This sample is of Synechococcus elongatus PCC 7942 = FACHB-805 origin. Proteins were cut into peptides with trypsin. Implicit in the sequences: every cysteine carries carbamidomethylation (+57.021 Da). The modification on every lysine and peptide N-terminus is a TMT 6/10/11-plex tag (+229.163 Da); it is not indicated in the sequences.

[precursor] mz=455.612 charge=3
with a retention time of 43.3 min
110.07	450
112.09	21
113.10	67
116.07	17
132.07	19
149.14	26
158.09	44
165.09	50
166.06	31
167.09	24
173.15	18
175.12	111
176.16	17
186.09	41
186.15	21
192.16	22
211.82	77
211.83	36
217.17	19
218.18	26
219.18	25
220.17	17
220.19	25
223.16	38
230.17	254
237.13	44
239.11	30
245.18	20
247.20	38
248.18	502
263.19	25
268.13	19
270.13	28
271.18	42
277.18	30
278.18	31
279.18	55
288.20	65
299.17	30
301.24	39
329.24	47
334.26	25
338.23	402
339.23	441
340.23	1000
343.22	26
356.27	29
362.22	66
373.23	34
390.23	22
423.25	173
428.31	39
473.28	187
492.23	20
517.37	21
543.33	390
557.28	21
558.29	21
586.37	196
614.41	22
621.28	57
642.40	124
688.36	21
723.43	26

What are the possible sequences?
VVDVHIGQIR
Probability: 99%

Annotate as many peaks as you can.
imm H 110.07 | imm R-NH3 112.09 | y1-NH3 158.09 | y1 175.12 | cleaved tag 230.17 | y2-NH3 271.18 | y2 288.20 | int IGQ 299.17 | a1 301.24 | b1 329.24 | y6++ 362.22 | b5++ 390.23 | b2 428.31 | y4 473.28 | b3 543.33 | y5 586.37 | a4 614.41 | b4 642.40 | y6 723.43

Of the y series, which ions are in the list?
y1, y2, y4, y5 and y6.

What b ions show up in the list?
b1, b2, b3, b4 and b5.